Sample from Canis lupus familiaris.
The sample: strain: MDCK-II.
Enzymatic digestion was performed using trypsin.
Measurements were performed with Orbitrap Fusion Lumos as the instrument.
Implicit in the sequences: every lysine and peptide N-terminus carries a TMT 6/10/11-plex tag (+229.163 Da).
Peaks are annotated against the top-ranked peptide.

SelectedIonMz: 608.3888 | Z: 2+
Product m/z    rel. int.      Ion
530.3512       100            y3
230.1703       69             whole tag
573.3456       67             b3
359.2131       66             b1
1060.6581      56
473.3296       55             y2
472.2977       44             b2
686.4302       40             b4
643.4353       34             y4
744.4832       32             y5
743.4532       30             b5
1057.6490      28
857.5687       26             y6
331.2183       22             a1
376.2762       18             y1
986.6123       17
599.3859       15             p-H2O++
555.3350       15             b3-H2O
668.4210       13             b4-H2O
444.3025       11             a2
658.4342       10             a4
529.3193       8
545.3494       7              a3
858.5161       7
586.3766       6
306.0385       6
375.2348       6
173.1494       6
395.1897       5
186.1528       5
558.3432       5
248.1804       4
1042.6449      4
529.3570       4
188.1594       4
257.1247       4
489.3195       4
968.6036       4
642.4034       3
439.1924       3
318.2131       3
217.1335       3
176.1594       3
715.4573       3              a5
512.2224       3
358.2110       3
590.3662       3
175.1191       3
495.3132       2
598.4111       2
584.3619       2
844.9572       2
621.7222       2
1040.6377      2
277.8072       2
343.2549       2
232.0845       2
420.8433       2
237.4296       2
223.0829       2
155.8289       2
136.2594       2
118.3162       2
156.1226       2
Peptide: ELTIGPK
Estimated confidence: 0.85
Could also be: ELTLGPK 0.15
The I/L forms fit the peaks equally well.
Elemental formula: C50[13C]8H100N10[15N]2O15 | Monoisotopic mass: 1214.7640 Da | Mass error: -0.8 ppm | Cleavages seen: 6 of 6 | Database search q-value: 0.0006 | Order taken from the database: none